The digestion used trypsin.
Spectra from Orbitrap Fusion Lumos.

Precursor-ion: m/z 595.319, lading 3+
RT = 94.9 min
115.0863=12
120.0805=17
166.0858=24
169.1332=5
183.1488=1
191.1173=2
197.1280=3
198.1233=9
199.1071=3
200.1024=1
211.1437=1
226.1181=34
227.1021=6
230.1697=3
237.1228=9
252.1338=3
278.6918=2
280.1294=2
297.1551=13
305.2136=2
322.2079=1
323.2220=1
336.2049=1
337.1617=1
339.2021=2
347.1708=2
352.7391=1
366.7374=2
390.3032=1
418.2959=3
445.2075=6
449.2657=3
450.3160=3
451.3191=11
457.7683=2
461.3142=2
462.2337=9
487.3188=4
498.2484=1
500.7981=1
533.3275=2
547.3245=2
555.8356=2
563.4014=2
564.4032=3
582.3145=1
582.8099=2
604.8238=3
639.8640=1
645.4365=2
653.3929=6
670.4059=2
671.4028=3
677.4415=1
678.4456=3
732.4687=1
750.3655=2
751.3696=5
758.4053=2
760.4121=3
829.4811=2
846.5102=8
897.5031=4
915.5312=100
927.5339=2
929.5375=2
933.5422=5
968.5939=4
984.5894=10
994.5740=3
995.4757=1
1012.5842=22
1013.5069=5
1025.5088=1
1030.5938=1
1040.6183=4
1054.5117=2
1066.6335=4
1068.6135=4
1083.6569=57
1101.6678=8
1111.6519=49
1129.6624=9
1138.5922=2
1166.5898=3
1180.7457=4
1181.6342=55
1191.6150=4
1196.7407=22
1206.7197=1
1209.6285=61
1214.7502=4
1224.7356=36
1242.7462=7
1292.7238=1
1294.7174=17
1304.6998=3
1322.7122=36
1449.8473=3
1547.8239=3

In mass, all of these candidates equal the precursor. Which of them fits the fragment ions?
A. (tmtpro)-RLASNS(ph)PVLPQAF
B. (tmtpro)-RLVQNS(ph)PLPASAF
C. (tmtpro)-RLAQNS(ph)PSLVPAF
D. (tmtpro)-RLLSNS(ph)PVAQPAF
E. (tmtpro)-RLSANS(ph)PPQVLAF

A; (tmtpro)-RLASNS(ph)PVLPQAF. Totals of matched b and y ions: 13 for A, 5 for B, 6 for C, 6 for D and 8 for E.

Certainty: 99%
Matched peaks: {"imm F": 120.0805, "y1": 166.0858, "internal PV-CO": 169.1332, "internal LP-CO": 183.1488, "internal PV": 197.1280, "internal PQ-CO": 198.1233, "internal QA": 200.1024, "internal LP": 211.1437, "internal PQ": 226.1181, "y2": 237.1228, "internal PQA": 297.1551, "whole tag": 305.2136, "b3^2": 323.2220, "internal LPQ": 339.2021, "y3-H2O": 347.1708, "b4^2": 366.7374, "y4-NH3": 445.2075, "b1": 461.3142, "y4": 462.2337, "b6-H2O^2": 498.2484, "b3": 645.4365, "b4": 732.4687, "b5-NH3": 829.4811, "b5": 846.5102, "b6-H3PO4": 915.5312, "b7-H3PO4": 1012.5842, "b6": 1013.5069, "b8-H3PO4": 1111.6519, "a8": 1181.6342, "b8-H2O": 1191.6150, "b8": 1209.6285, "b9-H3PO4": 1224.7356, "a9": 1294.7174, "b9-H2O": 1304.6998, "b9": 1322.7122, "b11-H3PO4": 1449.8473, "b11": 1547.8239}